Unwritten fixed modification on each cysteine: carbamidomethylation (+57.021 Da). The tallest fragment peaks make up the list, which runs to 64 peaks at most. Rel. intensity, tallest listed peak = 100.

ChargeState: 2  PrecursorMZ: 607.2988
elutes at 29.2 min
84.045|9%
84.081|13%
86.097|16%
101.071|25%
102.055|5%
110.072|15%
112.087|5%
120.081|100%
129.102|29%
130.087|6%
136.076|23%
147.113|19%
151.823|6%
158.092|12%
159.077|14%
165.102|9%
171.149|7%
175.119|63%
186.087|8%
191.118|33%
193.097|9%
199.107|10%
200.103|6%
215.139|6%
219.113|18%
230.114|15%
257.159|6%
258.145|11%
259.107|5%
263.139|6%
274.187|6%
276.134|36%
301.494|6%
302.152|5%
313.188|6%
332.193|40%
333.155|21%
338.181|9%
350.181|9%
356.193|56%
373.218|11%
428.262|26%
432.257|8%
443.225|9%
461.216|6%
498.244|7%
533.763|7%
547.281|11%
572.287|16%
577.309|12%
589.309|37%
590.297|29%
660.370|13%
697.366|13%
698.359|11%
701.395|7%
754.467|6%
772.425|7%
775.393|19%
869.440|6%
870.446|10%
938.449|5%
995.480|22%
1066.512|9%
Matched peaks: y1 = 147.113; y3 = 432.257; y4 = 547.281; y5 = 660.370; y6 = 775.393; y8 = 995.480; y8++ = 498.244; y9 = 1066.512; y9++ = 533.763; b2 = 219.113; b3 = 276.134; y1-H2O = 129.102; y1-NH3 = 130.087; y2-H2O = 258.145; a2 = 191.118; immonium E-H2O = 84.045; immonium K-NH3 = 84.081; immonium L/I = 86.097; immonium E = 102.055; immonium R-NH3 = 112.087; immonium F = 120.081; immonium Y = 136.076
Top hit: FAGYDIDREK
Assignment confidence: 99%
Other candidates: none
Monoisotopic mass: 1212.5775 Da
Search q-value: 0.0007
Source protein: Proteasome subunit beta (prcB, A0ABY6I5F2)
Species: Streptomyces peucetius
Measured neutral mass: 1212.583 Da
Specificity: one end was not made by the enzyme
Residues the ladder does not order: R8-E9

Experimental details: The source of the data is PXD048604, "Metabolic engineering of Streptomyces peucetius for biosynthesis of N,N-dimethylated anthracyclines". The sample analysed here came from Streptomyces peucetius subsp. caesius. Proteolysis was carried out with trypsin. For these measurements the instrument was Q Exactive HF and fragmentation was done by HCD.